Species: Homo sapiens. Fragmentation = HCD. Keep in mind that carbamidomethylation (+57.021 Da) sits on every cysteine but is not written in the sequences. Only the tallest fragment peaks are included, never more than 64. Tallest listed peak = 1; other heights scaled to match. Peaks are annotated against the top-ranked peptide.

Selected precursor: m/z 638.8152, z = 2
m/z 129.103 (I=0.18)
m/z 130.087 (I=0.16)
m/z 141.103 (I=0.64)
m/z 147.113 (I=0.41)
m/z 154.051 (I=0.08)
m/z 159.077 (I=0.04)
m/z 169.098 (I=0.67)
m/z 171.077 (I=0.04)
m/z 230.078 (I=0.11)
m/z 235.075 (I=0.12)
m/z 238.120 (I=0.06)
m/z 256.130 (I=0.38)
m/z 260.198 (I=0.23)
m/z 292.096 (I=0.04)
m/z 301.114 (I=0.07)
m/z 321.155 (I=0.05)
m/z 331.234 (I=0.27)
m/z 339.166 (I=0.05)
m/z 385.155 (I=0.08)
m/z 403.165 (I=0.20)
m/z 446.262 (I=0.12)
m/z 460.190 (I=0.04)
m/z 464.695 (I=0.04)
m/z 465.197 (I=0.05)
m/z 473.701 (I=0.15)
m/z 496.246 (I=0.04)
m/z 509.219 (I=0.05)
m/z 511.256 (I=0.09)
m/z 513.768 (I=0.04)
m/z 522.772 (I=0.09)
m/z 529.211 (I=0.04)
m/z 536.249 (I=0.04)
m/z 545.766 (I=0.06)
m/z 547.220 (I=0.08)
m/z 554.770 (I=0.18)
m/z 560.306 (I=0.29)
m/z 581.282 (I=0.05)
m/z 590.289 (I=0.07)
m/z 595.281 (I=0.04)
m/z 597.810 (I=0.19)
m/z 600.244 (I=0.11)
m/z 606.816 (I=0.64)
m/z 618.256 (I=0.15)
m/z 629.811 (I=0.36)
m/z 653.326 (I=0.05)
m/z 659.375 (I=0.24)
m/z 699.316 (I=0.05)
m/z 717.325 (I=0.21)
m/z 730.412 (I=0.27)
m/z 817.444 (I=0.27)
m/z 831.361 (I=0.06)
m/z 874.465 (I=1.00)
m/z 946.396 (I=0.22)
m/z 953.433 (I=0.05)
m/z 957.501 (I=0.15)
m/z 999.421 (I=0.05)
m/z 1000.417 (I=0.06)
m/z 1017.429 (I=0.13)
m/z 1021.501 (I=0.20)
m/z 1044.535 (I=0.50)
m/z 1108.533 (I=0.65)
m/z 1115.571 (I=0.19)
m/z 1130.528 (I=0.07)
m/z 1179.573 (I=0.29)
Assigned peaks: {"129.103": "y1-H2O", "130.087": "y1-NH3", "141.103": "a2", "147.113": "y1", "159.077": "internal-AS", "169.098": "b2", "230.078": "internal-ND", "235.075": "internal-SM(+15.99)", "238.120": "b3-H2O", "256.130": "b3", "260.198": "y2", "292.096": "internal-SM(+15.99)G", "301.114": "internal-NDA", "331.234": "y3", "339.166": "b4-CH4SO", "385.155": "b4-H2O", "403.165": "b4", "446.262": "y4", "460.190": "b5", "511.256": "y10(2+)", "522.772": "y11-CH4SO(2+)", "529.211": "b6-H2O", "545.766": "y11-H2O(2+)", "547.220": "b6", "554.770": "y11(2+)", "560.306": "y5", "581.282": "y12-H2O(2+)", "590.289": "y12(2+)", "600.244": "b7-H2O", "606.816": "parent-CH4SO(2+)", "618.256": "b7", "629.811": "parent-H2O(2+)", "653.326": "b8-CH4SO", "659.375": "y6", "699.316": "b8-H2O", "717.325": "b8", "730.412": "y7", "817.444": "y8", "831.361": "b9", "874.465": "y9", "946.396": "b10", "953.433": "b11-CH4SO", "957.501": "y10-CH4SO", "999.421": "b11-H2O", "1000.417": "b11-H2O iso1", "1017.429": "b11", "1021.501": "y10", "1044.535": "y11-CH4SO", "1108.533": "y11", "1115.571": "y12-CH4SO", "1130.528": "b12", "1179.573": "y12"}
Leading candidate: PASM(+15.99)GSAVNDALK [near certain]
Modifications: oxidation on M4
Molecular formula: C52H89N15O20S
Precursor mass error: +2.3 ppm
Backbone bonds with an ion: 12 of 12
Protein match: Homeobox protein Meis2 (MEIS2, O14770)
Location: 62-74
Protein's organism: Homo sapiens
Observed mass: 1275.616 Da
Residues whose order the peaks leave open: none